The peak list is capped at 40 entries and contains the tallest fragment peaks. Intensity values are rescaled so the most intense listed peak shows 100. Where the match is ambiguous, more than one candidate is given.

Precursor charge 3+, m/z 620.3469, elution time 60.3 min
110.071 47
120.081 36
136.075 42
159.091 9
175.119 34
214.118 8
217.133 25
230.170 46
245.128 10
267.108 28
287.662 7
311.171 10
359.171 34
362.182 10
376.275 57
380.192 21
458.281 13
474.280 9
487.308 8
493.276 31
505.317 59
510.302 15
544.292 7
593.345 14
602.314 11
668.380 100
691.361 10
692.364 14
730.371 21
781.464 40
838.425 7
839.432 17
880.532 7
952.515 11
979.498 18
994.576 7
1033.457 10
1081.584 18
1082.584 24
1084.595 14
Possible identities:
  HELLQPFNVLYEK[+229.1629], probability 99%
Theoretical neutral mass: 1858.0192 Da; Error: -0.2 ppm; Intensity explained: 71%; Backbone bonds with an ion: 10 of 12; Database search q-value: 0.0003; From protein: Proliferation-associated protein 2G4 (Pa2g4, P50580); Protein positions: 299-311; Neutral mass: 1858.019 Da; Order not shown by the fragments: H1-E2, P6-F7
Annotation:
110.071 Imm-H
120.081 Imm-F
136.075 Imm-Y
214.118 internal NV
217.133 internal PF-CO
230.170 tag ion
245.128 internal PF
267.108 b2
311.171 b5++
359.171 internal PFN
362.182 b3-H2O
376.275 y1
380.192 b3
487.308 y2-H2O
493.276 b4
505.317 y2
668.380 y3
781.464 y4
880.532 y5
979.498 b8
994.576 y6

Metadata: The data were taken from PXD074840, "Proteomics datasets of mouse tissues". Taxon: Mus musculus. The sample: strain: C57BL/6N; sex: male and female mixed in TMT set. Protease used: trypsin. Instrument and fragmentation method: Orbitrap Exploris 240, HCD.